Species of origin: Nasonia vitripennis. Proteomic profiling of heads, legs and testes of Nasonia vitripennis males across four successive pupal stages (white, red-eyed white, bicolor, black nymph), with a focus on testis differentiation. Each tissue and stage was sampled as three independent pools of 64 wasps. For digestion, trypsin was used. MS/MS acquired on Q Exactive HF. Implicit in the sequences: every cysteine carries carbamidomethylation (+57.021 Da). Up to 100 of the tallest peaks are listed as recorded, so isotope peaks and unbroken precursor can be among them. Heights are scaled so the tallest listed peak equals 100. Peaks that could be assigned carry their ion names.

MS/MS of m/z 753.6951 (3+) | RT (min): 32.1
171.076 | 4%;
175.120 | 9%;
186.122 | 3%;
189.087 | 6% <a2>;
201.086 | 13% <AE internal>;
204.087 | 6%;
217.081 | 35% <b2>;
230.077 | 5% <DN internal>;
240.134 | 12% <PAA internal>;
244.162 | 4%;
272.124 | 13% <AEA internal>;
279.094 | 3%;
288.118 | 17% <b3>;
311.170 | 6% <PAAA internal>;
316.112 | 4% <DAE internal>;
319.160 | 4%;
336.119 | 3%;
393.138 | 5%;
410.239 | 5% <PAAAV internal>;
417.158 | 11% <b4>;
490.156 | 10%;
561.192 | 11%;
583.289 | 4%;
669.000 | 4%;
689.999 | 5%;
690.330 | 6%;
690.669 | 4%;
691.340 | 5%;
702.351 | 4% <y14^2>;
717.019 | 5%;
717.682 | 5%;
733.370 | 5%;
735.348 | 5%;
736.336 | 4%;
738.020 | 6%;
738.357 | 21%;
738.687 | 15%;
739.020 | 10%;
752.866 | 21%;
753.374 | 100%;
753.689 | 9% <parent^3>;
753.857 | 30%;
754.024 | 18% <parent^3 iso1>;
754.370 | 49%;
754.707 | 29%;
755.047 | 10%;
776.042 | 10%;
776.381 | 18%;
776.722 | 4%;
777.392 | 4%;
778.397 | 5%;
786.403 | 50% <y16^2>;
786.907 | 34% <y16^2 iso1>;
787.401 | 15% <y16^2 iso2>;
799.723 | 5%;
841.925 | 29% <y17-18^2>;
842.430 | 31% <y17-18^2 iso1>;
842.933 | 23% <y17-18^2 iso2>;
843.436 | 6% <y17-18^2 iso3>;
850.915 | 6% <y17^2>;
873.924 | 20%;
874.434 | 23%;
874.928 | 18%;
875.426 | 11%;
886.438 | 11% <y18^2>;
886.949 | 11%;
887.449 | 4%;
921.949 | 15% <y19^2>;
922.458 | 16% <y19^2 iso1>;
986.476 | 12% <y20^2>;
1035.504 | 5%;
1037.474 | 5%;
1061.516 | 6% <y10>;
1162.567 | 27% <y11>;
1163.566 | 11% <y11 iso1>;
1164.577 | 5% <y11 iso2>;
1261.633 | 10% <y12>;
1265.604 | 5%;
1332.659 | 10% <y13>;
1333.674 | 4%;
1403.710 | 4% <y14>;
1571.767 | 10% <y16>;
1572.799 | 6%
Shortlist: {"TDAEAAEPAAAVTDNNDVSAAKK": "near certain"}
PTMs: none
Formula: C92H151N27O39
Calculated mass: 2258.0662 Da
Error: -1.2 ppm
Bonds covered: 11 of 22
Protein's organism: Nasonia vitripennis
Stretches of unproven order: T1-D2, P8-A9, D14-K23